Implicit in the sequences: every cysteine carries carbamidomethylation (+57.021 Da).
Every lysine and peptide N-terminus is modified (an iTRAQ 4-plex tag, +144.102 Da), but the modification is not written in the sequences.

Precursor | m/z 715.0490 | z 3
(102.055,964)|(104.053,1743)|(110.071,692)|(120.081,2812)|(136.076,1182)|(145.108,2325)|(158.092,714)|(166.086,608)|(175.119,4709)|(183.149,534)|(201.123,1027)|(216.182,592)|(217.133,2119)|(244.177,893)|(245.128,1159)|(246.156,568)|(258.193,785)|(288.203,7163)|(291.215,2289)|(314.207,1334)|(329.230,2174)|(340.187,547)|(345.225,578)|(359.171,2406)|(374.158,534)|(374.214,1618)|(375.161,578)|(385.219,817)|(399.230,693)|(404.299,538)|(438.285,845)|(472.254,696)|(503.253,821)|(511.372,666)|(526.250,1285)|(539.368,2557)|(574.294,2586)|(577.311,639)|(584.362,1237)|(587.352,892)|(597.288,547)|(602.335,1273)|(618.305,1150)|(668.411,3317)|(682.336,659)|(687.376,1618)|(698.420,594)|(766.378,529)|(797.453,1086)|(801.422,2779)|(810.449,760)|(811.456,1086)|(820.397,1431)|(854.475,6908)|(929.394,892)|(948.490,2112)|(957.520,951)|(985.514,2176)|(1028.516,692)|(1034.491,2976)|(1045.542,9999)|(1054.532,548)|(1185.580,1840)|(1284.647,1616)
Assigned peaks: 175.119 y1 +R | 374.214 y3 +AQ | 503.253 y4 +E | 574.294 y5 +A | 687.376 y6 +L | 801.422 y7 +N | 948.490 y8 +F | 1045.542 y9 +P | 258.193 b1 +I | 329.230 b2 +A | 539.368 b4 +PL | 668.411 b5 +E | 797.453 b6 +E | 854.475 b7 +G | 985.514 b8 +M | 158.092 y1-NH3 | 1028.516 y9-NH3 | 511.372 a4 | 957.520 a8 | 217.133 internal PF-CO | 245.128 internal PF | 340.187 internal PLE | 359.171 internal PFN | 472.254 internal LPFN | 526.250 internal PLEEG | 102.055 imm E | 104.053 imm M | 120.081 imm F | 145.108 intact tag
Putative peptide: IAPLEEGMLPFNLAEAQR
Confidence: high, 99%
Also possible: none found
Calculated monoisotopic mass: 2142.1265 Da
Matched intensity: 62%
Protein: Electrogenic aspartate/glutamate antiporter SLC25A13, mitochondrial (Slc25a13, Q9QXX4)
Taxon: Mus musculus
Observed mass: 2142.125 Da
Order taken from the database: P3-L4, A16-Q17

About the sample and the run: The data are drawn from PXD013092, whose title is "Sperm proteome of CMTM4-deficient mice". The sample under study is from Mus musculus. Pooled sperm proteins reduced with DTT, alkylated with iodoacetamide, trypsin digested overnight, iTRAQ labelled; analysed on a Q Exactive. Sample conditions: material: sperm; itraq mix: Cmtm4 knockout and wild type. Protein cleavage by trypsin. The instrument was Q Exactive.